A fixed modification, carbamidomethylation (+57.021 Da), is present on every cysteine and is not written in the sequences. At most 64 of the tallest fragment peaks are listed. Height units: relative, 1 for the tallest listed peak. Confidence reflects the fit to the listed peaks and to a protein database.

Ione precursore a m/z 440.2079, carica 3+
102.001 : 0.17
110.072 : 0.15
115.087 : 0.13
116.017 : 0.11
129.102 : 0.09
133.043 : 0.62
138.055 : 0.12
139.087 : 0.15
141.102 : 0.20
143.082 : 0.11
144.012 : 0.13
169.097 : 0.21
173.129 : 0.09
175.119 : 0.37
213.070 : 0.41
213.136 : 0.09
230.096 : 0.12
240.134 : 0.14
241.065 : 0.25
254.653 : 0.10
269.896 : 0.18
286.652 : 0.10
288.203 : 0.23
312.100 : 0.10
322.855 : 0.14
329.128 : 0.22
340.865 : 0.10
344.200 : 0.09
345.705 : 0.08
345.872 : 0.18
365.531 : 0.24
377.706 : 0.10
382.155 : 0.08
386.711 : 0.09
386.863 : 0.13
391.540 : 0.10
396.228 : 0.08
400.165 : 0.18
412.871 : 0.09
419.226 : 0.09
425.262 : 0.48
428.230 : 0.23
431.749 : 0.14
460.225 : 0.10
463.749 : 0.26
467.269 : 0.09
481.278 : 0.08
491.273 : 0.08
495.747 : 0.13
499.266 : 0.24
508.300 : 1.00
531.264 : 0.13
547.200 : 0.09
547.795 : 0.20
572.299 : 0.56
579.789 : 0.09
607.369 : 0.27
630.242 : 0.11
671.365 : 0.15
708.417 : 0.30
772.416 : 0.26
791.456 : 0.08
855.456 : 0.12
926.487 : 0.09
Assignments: y1 +R at 175.119; y2 +L at 288.203; y3 +H at 425.262; y3^2+ at 213.136; y4 +M[Oxidation] at 572.299; y4^2+ at 286.652; y5 +V at 671.365; y6 +T at 772.416; y6^2+ at 386.711; y7^2+ +M[Oxidation] at 460.225; y8^2+ +A at 495.747; y9^2+ +A at 531.264; y10^2+ +P at 579.789; y10^3+ at 386.863; b3 +CPA at 329.128; b4 +A at 400.165; b5 +M[Oxidation] at 547.200; y4-CH4SO at 508.300; y4-CH4SO^2+ at 254.653; y5-CH4SO at 607.369; y6-CH4SO at 708.417; y6-H2O^2+ at 377.706; y7-CH4SO at 855.456; y7-CH4SO^2+ at 428.230; y8-CH4SO at 926.487; y8-CH4SO^2+ at 463.749; y9-CH4SO^2+ at 499.266; y10-CH4SO^2+ at 547.795; b4-H2O at 382.155; b6-H2O at 630.242; a1 at 133.043; a2 at 230.096; internal PAA at 240.134; immonium H at 110.072
Sequence: CPAAM[Oxidation]TVM[Oxidation]HLR (confidence 0.99)
Chemical formula: C53H91N17O16S3
Calculated monoisotopic mass: 1317.5992 Da
Mass error: +2.0 ppm
Bonds covered: 10 of 10
Protein: Polycomb complex protein BMI-1 (BMI1, P35226)
Observed mass: 1317.602 Da

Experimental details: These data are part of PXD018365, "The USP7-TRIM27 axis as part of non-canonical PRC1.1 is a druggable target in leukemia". The sample under study is from Homo sapiens. The study examines how the deubiquitinase USP7 and TRIM27 contribute to the non-canonical PRC1.1 Polycomb complex in leukemia cells. GFP-tagged Polycomb subunits or USP7 were pulled down from K562 nuclear extracts, and interactors were quantified label-free. Pull-downs compared USP7 inhibitor (P22077) treatment with DMSO vehicle. Conditions of this sample: strain: K562; genotype: expressing GFP-RING1B; treatment: vehicle (DMSO); extract: GFP-Trap pull-down. Peptides were produced with trypsin as the protease. The instrument in this experiment was Q Exactive; ions were fragmented by HCD.